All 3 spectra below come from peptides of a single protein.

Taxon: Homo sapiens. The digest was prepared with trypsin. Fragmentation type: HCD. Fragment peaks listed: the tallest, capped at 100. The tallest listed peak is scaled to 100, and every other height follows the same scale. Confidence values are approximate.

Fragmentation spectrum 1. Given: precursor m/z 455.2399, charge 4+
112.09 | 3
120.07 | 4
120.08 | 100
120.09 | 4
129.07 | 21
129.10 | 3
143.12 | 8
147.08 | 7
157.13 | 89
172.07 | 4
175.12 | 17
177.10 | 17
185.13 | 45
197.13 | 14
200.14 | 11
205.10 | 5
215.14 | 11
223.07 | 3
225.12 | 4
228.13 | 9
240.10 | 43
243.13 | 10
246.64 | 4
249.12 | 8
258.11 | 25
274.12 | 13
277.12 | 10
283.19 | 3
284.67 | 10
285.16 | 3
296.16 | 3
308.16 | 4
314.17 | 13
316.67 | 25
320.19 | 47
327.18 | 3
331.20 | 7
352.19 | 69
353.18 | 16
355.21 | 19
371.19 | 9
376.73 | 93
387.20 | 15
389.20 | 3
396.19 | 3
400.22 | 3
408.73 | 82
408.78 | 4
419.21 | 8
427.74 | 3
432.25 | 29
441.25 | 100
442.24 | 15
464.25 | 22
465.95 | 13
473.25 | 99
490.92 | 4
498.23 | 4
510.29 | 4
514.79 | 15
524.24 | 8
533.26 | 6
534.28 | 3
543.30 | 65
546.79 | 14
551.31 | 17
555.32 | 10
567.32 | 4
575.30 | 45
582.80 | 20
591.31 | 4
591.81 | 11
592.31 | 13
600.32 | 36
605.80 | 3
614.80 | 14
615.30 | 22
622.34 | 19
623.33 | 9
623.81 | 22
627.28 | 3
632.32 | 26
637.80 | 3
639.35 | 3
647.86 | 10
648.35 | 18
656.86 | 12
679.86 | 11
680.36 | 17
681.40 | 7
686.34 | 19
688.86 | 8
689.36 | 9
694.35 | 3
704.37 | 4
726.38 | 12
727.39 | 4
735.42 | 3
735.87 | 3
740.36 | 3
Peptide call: ALEQLNGFELAGRPM(ox)R (near certain, 99%)
Assigned peaks: 112.09 is imm(R-NH3), 120.08 is imm(F), 129.07 is int(AG), 157.13 is a2, 172.07 is int(NG), 175.12 is y1, 177.10 is int(GF-CO), 185.13 is b2, 200.14 is int(LN-CO), 205.10 is int(GF), 215.14 is int(LE-CO), 225.12 is int(LE-H2O), 228.13 is int(LN), 240.10 is int(EQ-H2O), 243.13 is int(LE), 249.12 is int(FE-CO), 258.11 is int(EQ), 277.12 is int(FE), 284.67 is y5-CH4SO++, 296.16 is b3-H2O, 314.17 is b3, 316.67 is y5++, 320.19 is y6-CH4SO++, 352.19 is y6++, 353.18 is int(LEQ-H2O), 355.21 is y3-CH4SO, 371.19 is int(LEQ), 376.73 is y7-CH4SO++, 400.22 is y7-NH3++, 408.73 is y7++, 419.21 is y3, 441.25 is y8-CH4SO++, 464.25 is y8-H2O++, 473.25 is y8++, 514.79 is y9-CH4SO++, 543.30 is y10-CH4SO++, 546.79 is y9++, 555.32 is b5, 575.30 is y10++, 600.32 is y11-CH4SO++, 615.30 is y5-NH3, 623.81 is y11-NH3++, 632.32 is y11++, 656.86 is y12-CH4SO++, 679.86 is y12-H2O++, 680.36 is y12-H2O++ isotope, 686.34 is y6-NH3, 688.86 is y12++, 689.36 is y12++ isotope, 726.38 is b7

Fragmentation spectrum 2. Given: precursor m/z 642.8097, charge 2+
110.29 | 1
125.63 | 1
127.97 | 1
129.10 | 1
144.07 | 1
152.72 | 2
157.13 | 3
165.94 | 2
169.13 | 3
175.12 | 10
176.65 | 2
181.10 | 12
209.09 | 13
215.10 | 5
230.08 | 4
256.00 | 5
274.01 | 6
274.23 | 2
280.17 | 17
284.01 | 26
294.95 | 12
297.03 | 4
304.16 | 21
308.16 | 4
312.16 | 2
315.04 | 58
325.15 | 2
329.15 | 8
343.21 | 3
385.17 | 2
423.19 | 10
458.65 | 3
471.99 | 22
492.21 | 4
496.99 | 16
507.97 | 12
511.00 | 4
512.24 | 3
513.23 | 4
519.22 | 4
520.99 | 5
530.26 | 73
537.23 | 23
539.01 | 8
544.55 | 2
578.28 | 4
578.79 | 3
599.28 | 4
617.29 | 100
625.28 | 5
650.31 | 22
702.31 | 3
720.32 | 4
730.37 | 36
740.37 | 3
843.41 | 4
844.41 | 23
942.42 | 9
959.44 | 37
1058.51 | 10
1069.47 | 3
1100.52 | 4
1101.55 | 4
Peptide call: EPVDNLSPEER (near certain, 99%)
Assigned peaks: 175.12 is y1, 209.09 is b2-H2O, 215.10 is int(VD), 230.08 is int(DN), 304.16 is y2, 308.16 is b3-H2O, 312.16 is int(PVD), 329.15 is int(VDN), 423.19 is b4-H2O, 512.24 is y4-H2O, 513.23 is y4-NH3, 530.26 is y4, 537.23 is b5-H2O, 578.28 is y10++, 599.28 is y5-H2O, 617.29 is y5, 650.31 is b6-H2O, 730.37 is y6, 844.41 is y7, 942.42 is y8-NH3, 959.44 is y8, 1058.51 is y9

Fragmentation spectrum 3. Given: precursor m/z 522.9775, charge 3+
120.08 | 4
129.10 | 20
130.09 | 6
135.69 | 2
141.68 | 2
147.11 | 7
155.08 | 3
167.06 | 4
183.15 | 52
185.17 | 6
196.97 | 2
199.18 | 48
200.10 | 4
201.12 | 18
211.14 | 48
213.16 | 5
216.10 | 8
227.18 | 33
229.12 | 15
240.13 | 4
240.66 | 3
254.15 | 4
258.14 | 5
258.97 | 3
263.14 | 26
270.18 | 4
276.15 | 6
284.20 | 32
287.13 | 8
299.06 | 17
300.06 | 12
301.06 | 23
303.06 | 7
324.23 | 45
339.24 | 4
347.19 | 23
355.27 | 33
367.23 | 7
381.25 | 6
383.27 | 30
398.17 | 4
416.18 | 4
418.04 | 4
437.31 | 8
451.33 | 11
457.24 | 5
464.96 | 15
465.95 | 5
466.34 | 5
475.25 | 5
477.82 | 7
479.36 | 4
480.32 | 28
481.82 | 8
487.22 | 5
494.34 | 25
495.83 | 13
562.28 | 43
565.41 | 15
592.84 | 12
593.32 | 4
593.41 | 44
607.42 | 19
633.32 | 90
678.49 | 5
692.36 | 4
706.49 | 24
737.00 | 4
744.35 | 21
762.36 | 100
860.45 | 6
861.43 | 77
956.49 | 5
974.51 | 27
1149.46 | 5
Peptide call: LLGVPIIVQ(deam)ASQAEK (near certain, 99%)
Assigned peaks: 129.10 is y1-H2O, 130.09 is y1-NH3, 147.11 is y1, 183.15 is int(PI-CO), 185.17 is int(IV-CO), 199.18 is a2, 200.10 is int(QA), 201.12 is int(VQ(deam)-CO), 211.14 is int(PI), 213.16 is int(IV), 216.10 is int(SQ), 227.18 is b2, 229.12 is int(VQ(deam)), 254.15 is int(GVP), 258.14 is y2-H2O, 270.18 is int(LGV), 276.15 is y2, 284.20 is b3, 287.13 is int(ASQ), 324.23 is int(PII), 347.19 is y3, 355.27 is a4, 367.23 is int(LGVP), 383.27 is b4, 416.18 is int(Q(deam)ASQ), 457.24 is y4-H2O, 475.25 is y4, 480.32 is b5, 562.28 is y5, 565.41 is a6, 592.84 is y11++, 593.41 is b6, 633.32 is y6, 678.49 is a7, 706.49 is b7, 744.35 is y7-H2O, 762.36 is y7, 861.43 is y8, 974.51 is y9

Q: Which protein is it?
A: Probable RNA-binding protein 23 (RBM23, Q86U06).

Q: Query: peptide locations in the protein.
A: EPVDNLSPEER (153-163), LLGVPIIVQASQAEK (231-245), ALEQLNGFELAGRPMR (320-335).

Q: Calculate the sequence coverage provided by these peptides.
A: 42/439 residues (10%).